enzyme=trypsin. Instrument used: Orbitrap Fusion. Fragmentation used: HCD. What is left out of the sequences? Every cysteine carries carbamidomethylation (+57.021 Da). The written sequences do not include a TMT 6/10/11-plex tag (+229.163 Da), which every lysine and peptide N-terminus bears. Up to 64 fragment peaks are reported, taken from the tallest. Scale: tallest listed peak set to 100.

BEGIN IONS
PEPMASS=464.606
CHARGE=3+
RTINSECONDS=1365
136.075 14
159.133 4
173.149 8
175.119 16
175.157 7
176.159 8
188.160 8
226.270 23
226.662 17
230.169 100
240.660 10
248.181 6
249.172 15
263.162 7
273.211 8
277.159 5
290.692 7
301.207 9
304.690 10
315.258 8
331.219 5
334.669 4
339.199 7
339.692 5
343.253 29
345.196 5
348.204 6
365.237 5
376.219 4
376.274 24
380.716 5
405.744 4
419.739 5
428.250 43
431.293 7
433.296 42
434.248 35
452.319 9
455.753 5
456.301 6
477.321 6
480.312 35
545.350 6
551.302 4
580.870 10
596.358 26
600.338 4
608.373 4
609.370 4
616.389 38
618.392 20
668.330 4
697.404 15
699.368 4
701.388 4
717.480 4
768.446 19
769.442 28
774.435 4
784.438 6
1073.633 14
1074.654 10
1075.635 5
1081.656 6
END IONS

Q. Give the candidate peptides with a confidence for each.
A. IHQSTYGK 0.99

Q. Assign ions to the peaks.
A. y1 376.274 | y2 433.296 | y3 596.358 | y4 697.404 | y5 784.438 | b1 343.253 | b2 480.312 | b2++ 240.660 | b3 608.373 | b3++ 304.690 | b4++ 348.204 | b4-H2O++ 339.199 | b4-NH3++ 339.692 | a1 315.258 | a2 452.319 | Y immonium 136.075 | cleaved tag 230.169

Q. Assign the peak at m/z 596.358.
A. It is y3 at m/z 596.358: the last 3 residues (YGK), charge 1+.

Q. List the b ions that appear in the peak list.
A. b1, b2, b3 and b4.

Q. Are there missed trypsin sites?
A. Zero.

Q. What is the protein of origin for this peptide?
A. Protein HIRA (HIRA, P54198), residues 374 to 381.